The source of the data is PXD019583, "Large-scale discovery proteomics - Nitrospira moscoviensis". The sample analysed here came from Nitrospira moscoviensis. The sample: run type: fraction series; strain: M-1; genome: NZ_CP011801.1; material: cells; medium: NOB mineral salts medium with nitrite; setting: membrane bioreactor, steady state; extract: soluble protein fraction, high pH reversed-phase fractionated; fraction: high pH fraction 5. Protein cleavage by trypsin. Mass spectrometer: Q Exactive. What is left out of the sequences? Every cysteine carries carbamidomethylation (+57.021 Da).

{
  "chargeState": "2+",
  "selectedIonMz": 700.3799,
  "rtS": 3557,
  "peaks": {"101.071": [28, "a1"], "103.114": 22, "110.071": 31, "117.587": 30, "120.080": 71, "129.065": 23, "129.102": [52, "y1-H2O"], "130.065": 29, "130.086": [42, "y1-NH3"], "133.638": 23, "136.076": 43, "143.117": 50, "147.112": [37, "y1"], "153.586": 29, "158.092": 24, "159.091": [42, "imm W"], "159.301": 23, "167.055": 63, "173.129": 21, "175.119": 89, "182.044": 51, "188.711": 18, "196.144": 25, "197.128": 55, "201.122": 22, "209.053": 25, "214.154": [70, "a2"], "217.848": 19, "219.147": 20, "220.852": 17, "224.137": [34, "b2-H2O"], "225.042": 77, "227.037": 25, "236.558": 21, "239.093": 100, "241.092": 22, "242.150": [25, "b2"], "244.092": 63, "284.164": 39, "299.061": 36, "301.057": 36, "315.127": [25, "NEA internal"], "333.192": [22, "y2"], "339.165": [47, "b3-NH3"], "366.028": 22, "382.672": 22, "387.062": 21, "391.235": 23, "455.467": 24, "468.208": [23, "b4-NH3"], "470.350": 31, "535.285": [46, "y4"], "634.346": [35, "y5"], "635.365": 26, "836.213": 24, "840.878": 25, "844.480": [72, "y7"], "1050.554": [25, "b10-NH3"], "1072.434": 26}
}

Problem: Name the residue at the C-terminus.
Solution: Lysine, symbol K.

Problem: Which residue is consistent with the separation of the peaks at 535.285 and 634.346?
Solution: A gap of 99.061 fits valine (V), residue mass 99.068.

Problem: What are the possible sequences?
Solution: QLNEAPLVTTWK
Probability correct: 0.99

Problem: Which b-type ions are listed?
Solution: b2.